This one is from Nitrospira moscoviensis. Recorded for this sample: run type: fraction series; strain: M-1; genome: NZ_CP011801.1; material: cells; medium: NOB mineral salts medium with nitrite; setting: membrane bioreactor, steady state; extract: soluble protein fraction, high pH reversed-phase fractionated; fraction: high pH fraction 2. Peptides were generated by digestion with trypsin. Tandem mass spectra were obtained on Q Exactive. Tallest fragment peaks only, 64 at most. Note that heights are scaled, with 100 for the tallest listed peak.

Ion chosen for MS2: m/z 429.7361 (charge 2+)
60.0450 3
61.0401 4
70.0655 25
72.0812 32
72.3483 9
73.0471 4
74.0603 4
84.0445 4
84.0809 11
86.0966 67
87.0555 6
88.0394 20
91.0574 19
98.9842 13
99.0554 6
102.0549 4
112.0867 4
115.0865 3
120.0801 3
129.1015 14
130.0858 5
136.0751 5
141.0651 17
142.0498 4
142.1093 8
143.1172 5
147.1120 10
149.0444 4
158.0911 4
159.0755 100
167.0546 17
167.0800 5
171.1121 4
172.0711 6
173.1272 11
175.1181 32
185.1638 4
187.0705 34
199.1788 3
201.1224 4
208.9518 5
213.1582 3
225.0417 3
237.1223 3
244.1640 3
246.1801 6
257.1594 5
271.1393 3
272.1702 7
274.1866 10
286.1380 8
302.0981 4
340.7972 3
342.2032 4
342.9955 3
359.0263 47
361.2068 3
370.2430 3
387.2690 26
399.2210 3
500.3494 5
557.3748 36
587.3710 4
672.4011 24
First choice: DADGLIVR
Reliability: 99%
Monoisotopic mass: 857.4607 Da
Share of listed intensity explained: 57%
Cleavages seen: 6 of 7
Precursor neutral mass: 857.458 Da
Residues the ladder does not order: D1-A2
Peaks accounted for: {"159.08": "a2", "86.10": "imm(L/I)", "557.37": "y5", "187.07": "b2", "72.08": "imm(V)", "175.12": "y1", "387.27": "y3", "672.40": "y6", "88.04": "a1", "274.19": "y2", "286.14": "int. DGL", "257.16": "y2-NH3", "500.35": "y4", "143.12": "int. GL-CO", "185.16": "int. IV-CO", "302.10": "b3", "158.09": "y1-NH3", "112.09": "imm(R-NH3)", "171.11": "int. GL", "370.24": "y3-NH3", "399.22": "int. DGLI", "213.16": "int. IV"}